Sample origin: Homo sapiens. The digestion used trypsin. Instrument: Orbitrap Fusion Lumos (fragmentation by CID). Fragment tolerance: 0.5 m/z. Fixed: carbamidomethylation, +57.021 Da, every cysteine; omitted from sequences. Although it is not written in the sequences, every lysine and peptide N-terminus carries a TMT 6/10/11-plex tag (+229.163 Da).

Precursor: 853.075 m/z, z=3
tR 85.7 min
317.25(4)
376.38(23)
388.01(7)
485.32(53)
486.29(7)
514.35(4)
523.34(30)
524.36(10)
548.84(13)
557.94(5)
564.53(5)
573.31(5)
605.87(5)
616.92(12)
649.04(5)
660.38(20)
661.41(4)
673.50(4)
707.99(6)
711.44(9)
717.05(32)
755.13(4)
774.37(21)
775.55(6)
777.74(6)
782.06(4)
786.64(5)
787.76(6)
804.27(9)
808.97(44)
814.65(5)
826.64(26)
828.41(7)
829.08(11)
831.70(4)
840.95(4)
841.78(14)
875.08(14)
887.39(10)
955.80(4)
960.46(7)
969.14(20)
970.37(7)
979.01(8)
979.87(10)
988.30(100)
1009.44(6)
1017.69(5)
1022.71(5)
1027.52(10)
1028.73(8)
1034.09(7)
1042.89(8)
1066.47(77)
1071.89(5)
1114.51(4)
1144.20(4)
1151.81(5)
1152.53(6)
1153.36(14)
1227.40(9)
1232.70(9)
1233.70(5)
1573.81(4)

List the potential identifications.
SVS[+79.9663]PESNDSISEELNHFK
Confidence: highly likely
Other contenders: S[+79.9663]VSPESNDSISEELNHFK, less likely
Positional isomers that this scan does not fully resolve.

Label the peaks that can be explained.
- 988.30: y15++
- 485.32: b3-H3PO4
- 717.05: y10++
- 523.34: y2
- 376.38: y1
- 774.37: y4 or y11++
- 969.14: b16-H3PO4++
- 660.38: y3
- 875.08: y13++
- 548.84: y12-H2O+++
- 616.92: y8++
- 1027.52: b8-H3PO4
- 524.36: y2 13C
- 887.39: y5
- 711.44: b5-H3PO4
- 1232.70: y8
- 979.01: y15-H2O++
- 1042.89: b17-H3PO4++
- 486.29: b3-H3PO4 13C
- 707.99: y10-H2O++
- 557.94: b9-H3PO4++
- 1233.70: y8 13C
- 573.31: y7++
- 1022.71: y16-H3PO4++
- 673.50: y9++
- 661.41: y3 13C
- 1114.51: b9-H3PO4
- 831.70: y12++
- 317.25: b1